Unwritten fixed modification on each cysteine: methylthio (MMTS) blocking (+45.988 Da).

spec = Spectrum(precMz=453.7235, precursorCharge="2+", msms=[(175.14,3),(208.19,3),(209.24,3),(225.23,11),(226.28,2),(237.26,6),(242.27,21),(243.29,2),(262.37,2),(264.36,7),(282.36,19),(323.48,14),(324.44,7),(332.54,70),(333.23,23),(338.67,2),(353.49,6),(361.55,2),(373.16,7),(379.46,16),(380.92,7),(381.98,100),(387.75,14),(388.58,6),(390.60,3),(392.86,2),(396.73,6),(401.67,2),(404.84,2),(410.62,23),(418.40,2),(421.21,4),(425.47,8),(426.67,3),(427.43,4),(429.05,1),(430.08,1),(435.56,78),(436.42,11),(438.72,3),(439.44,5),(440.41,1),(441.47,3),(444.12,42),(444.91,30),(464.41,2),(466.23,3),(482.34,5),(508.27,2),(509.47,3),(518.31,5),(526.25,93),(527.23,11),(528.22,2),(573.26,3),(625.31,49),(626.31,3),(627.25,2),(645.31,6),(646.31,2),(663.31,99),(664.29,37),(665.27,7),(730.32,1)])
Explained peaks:
* 381.98 = y6++
* 526.25 = y4+
* 625.31 = y5+
* 410.62 = y7++
* 282.36 = b3+
* 323.48 = b6++
* 527.23 = y4+ iso1
* 425.47 = y3+
* 645.31 = b6+
* 482.34 = b5+
* 426.67 = y3+ iso1
* 175.14 = y1+
* 626.31 = y5+ iso1
* 646.31 = b6+ iso1
Assignment: SGHVTYSR
Confidence in the match: firm, 99%
Modified residues: none; Elemental formula: C38H59N13O13; Bonds covered: 7 of 7; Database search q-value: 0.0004; From protein: Glycerol-3-phosphate dehydrogenase (BEMITA_LOCUS6908, A0A9P0F3C6); Position in protein: 688-695; Stretches of unproven order: none

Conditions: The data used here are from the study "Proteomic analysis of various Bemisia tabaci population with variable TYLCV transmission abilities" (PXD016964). The sample was sourced from Bemisia tabaci. The digesting enzyme was trypsin. Measurements were performed with LTQ Orbitrap Velos as the instrument. Expect fragment mass errors of up to 0.5 m/z.